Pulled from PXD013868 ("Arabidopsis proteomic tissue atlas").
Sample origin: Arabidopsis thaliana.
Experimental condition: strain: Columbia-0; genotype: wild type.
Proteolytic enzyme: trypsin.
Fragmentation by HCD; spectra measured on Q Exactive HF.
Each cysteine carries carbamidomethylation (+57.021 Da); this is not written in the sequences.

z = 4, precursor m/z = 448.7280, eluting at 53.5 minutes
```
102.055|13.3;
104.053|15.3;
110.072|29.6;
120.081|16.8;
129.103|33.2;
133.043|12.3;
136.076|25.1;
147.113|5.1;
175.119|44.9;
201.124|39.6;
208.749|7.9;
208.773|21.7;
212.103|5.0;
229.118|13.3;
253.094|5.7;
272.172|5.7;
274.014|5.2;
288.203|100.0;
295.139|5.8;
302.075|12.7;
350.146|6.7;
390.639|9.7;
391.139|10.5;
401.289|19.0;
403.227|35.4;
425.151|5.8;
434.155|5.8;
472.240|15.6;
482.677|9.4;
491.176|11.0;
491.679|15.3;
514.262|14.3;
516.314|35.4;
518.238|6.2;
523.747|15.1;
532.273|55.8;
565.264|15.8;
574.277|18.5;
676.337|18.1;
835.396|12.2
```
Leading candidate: DIKDPEHPNTLEDLR - confident
Theoretical neutral mass: 1790.8799 Da
Mass error: +1.7 ppm
Explained intensity: 57%
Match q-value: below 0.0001
From protein: Protein AE7 (AE7, Q9C9G6)
Residues: 46-60
Protein's organism: Arabidopsis thaliana
Stretches of unproven order: D1-I2, K3-D4, P5-H7, P8-N9
Peak annotations:
```
102.055|13.3 "Imm-E";
104.053|15.3 "unassigned";
110.072|29.6 "Imm-H";
120.081|16.8 "unassigned";
129.103|33.2 "unassigned";
133.043|12.3 "unassigned";
136.076|25.1 "unassigned";
147.113|5.1 "unassigned";
175.119|44.9 "y1";
201.124|39.6 "a2";
208.749|7.9 "unassigned";
208.773|21.7 "unassigned";
212.103|5.0 "PN internal";
229.118|13.3 "b2";
253.094|5.7 "unassigned";
272.172|5.7 "unassigned";
274.014|5.2 "unassigned";
288.203|100.0 "y2";
295.139|5.8 "unassigned";
302.075|12.7 "unassigned";
350.146|6.7 "unassigned";
390.639|9.7 "unassigned";
391.139|10.5 "unassigned";
401.289|19.0 "unassigned";
403.227|35.4 "y3";
425.151|5.8 "unassigned";
434.155|5.8 "unassigned";
472.240|15.6 "b4";
482.677|9.4 "unassigned";
491.176|11.0 "unassigned";
491.679|15.3 "unassigned";
514.262|14.3 "y4-H2O";
516.314|35.4 "unassigned";
518.238|6.2 "unassigned";
523.747|15.1 "b9 2+";
532.273|55.8 "y4";
565.264|15.8 "b10-H2O 2+";
574.277|18.5 "b10 2+";
676.337|18.1 "unassigned";
835.396|12.2 "b7"
```